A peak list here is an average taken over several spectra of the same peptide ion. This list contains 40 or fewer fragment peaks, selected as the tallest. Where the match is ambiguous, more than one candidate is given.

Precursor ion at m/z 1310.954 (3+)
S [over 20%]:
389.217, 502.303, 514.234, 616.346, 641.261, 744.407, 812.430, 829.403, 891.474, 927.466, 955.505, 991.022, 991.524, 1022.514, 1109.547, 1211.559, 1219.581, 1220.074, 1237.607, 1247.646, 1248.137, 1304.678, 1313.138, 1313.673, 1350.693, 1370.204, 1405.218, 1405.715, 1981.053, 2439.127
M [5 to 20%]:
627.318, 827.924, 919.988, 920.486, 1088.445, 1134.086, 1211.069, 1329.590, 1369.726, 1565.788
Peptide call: LREGQLDDKEIEIDLAAAPMGVEIMAPPGM[+15.9949]EEMTSQ (0.45); or LREGQLDDKEIEIDLAAAPMGVEIMAPPGMEEM[+15.9949]TSQ (0.40); or none of these (0.15)
Source protein: ATP-dependent protease ATPase subunit HslU (hslU, P0A6H5); Species: Escherichia coli
Fragment ions, assuming the first: b26²⁺ isotope 1405.72 | b18²⁺ isotope 991.52 | b18²⁺ 991.02 | b23²⁺ isotope 1248.14 | b17²⁺ 955.51 | b26²⁺ 1405.22 | b18 1981.05 | b8 927.47 | b23²⁺ 1247.65 | b7 812.43 | b16²⁺ isotope 920.49 | b14²⁺ 827.92 | b25²⁺ 1369.73 | b16²⁺ 919.99

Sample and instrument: This sample is of Escherichia coli origin. MS2 fragmentation method: HCD.